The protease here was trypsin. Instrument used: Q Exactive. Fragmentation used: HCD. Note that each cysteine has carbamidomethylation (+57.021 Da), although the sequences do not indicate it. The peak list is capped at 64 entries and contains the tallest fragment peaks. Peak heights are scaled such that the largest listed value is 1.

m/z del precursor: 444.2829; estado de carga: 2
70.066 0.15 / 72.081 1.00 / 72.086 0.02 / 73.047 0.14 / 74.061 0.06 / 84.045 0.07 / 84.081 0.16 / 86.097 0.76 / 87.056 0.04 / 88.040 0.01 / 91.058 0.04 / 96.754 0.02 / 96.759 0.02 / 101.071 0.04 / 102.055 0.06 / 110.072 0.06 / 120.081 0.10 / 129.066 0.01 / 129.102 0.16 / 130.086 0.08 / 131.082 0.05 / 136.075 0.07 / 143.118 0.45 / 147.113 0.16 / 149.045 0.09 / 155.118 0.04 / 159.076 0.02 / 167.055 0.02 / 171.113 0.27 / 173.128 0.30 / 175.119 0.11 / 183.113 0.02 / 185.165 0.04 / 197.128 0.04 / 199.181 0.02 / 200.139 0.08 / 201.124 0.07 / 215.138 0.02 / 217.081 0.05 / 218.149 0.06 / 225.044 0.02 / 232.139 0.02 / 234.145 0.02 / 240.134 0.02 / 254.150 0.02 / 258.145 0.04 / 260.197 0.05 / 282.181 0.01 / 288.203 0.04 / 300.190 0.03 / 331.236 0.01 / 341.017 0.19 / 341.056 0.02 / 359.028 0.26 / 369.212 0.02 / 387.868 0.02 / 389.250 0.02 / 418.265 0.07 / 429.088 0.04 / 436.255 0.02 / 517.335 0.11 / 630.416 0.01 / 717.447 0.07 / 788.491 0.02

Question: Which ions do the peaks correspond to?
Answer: {"147.113": "y1", "218.149": "y2", "331.236": "y3", "418.265": "y4", "517.335": "y5", "630.416": "y6", "717.447": "y7", "788.491": "y8", "171.113": "b2", "258.145": "b3", "129.102": "y1-H2O", "130.086": "y1-NH3", "200.139": "y2-H2O", "201.124": "y2-NH3", "240.134": "b3-H2O", "143.118": "a2", "131.082": "internal AS-CO", "159.076": "internal AS", "282.181": "internal SIV-H2O", "300.190": "internal SIV", "72.081": "imm. V", "84.081": "imm. K-NH3", "86.097": "imm. L/I"}

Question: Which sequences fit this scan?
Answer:
  VASIVSLAK (0.99)

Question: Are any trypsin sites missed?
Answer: Zero.